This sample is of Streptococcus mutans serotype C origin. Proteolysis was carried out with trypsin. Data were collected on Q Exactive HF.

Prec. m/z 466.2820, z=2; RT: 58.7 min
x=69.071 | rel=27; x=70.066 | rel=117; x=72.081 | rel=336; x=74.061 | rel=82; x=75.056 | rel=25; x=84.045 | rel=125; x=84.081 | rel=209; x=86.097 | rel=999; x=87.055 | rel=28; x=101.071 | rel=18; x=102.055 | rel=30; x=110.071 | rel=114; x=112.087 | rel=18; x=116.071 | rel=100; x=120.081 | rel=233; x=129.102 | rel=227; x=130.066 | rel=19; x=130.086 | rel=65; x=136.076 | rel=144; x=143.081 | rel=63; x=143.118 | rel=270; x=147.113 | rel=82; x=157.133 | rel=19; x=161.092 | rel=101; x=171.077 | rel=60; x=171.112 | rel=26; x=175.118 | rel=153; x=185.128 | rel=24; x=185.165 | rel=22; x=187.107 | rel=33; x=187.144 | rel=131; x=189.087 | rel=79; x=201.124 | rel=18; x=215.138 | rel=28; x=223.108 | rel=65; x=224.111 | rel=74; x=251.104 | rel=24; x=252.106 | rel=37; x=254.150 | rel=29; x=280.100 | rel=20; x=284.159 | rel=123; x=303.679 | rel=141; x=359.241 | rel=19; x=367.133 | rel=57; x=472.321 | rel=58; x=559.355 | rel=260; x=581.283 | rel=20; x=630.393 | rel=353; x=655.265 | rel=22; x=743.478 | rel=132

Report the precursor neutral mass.
From (m/z − 1.00728) × 2 we get 930.549 Da.

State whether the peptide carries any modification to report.
No.

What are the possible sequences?
STIASLLAR 99%

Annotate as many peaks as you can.
86.097,immonium L/I
630.393,y(6)
559.355,y(5)
175.118,y(1)
743.478,y(7)
187.144,int(TI-CO)
284.159,b(3)-H2O
161.092,a(2)
74.061,immonium T
189.087,b(2)
171.077,b(2)-H2O
472.321,y(4)
215.138,int(TI)
185.128,int(IA)
157.133,int(IA-CO)
359.241,y(3)
201.124,int(SL)
112.087,immonium R-NH3

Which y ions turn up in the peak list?
y1, y3, y4, y5, y6 and y7.

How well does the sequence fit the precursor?
Calculation gives m/z 466.2822, hence an error of -0.4 ppm.

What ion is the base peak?
The ion at m/z 86.097 is immonium L/I, corresponding to the immonium ion of leucine or isoleucine.